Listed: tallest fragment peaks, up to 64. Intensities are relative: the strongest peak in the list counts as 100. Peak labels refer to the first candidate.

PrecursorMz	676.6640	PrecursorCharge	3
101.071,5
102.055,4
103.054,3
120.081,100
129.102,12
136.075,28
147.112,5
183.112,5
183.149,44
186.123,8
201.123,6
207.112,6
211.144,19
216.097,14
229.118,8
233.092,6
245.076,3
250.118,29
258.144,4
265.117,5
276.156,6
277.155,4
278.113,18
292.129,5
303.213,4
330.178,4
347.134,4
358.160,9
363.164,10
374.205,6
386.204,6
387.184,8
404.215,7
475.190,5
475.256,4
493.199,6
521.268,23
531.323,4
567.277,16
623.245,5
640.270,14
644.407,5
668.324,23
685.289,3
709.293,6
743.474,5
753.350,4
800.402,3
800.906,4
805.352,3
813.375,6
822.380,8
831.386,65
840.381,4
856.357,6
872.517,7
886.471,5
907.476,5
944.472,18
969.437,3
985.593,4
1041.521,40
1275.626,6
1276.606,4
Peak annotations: F immonium (120.081) | y_6 (831.386) | int(PI-CO) (183.149) | y_8 (1041.521) | a_2 (250.118) | Y immonium (136.075) | y_8²⁺ (521.268) | y_5 (668.324) | int(PI) (211.144) | y_7 (944.472) | b_2 (278.113) | y_4 (567.277) | b_5 (640.270) | int(SQ) (216.097) | y_1-H2O (129.102) | int(SQF) (363.164) | y_3-NH3 (387.184) | b_7-H2O (822.380) | y_3 (404.215) | y_3-H2O (386.204) | y_2 (276.156) | b_4 (493.199) | y_6-H2O (813.375) | int(IS) (201.123) | int(PIY) (374.205) | y_10 (1275.626) | b_4-H2O (475.190) | Q immonium (101.071) | b_5-NH3 (623.245) | int(YQ) (292.129) | y_1 (147.112) | int(YT) (265.117) | int(IS-H2O) (183.112) | y_2-H2O (258.144) | b_6 (753.350) | E immonium (102.055) | b_7 (840.381) | b_3-H2O (347.134) | int(IY) (277.155) | int(PIYT) (475.256) | b_8-H2O (969.437)
Peptide call: NYSQFISFPIYTYQEK (confidence 99%)
Mods: none | Molecular formula: C97H134N20O28 | Calculated monoisotopic mass: 2026.9676 Da | Precursor error: +1.2 ppm | Explained intensity: 84% | Bond coverage: 13 of 15 | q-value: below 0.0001 | Residues the ladder does not order: N1-Y2, S3-Q4

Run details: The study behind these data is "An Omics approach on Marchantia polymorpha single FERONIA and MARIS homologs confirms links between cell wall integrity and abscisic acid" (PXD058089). The sample was prepared from Marchantia polymorpha. Recorded for this sample: run type: fraction series; material: thallus with rhizoids; pooled conditions: Tak-1, Tak-2, Mpfer-1, Mpmri-1; extract: strong cation exchange fractionation; fraction: SCX fraction 8. Enzyme used for proteolysis: trypsin. Instrument and fragmentation method: Q Exactive Plus, HCD.